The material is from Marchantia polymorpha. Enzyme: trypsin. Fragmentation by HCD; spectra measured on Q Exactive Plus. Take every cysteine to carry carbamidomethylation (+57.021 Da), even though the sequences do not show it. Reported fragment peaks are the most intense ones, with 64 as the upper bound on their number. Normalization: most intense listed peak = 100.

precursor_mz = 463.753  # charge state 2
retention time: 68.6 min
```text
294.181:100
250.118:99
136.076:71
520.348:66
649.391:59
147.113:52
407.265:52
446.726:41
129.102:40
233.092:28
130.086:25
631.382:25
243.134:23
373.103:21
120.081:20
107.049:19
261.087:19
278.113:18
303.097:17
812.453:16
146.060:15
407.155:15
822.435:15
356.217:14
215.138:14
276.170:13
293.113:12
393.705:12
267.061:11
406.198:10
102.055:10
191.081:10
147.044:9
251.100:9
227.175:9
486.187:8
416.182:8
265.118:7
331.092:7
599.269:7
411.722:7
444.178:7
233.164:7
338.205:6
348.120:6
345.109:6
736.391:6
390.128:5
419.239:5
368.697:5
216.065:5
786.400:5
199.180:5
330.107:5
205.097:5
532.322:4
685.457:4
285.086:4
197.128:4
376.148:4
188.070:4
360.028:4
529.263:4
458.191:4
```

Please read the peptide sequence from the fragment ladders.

Given a precursor m/z of 463.753 and a charge of 2+, the neutral mass equals 925.491 Da.

Starting from water plus a proton (19.018), the y series reads from the C-terminus:
y1 147.113: +128.095 = K
y2 294.181: +147.068 = F
y3 407.265: +113.084 = L/I
y4 520.348: +113.083 = L/I
y5 649.391: +129.043 = E
y6 812.453: +163.062 = Y
Delta mass, final y ion to intact peptide (MH+): 114.05 = N

b ladder (N-terminus first), start = proton (1.007):
b2 278.113: +277.106 = a gap that could be N + Y
b3 407.155: +129.042 = E

The peptide assignment is NYEIIFK, for which the calculated mass is 925.491 Da. The steps do not tell L from I, so the letters chosen there are not shown by the ladders.

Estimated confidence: 0.99
Fragment ions: 294.181: y2 | 250.118: a2 | 136.076: imm(Y) | 520.348: y4 | 649.391: y5 | 147.113: y1 | 407.265: y3 | 129.102: y1-18 | 130.086: y1-17 | 631.382: y5-18 | 243.134: internal EI | 120.081: imm(F) | 261.087: b2-17 | 278.113: b2 | 812.453: y6 | 407.155: b3 | 356.217: internal EII | 215.138: internal EI-28 | 276.170: y2-18 | 293.113: internal YE | 406.198: internal YEI | 102.055: imm(E) | 227.175: internal II | 265.118: internal YE-28 | 338.205: internal EII-18 | 390.128: b3-17 | 199.180: internal II-28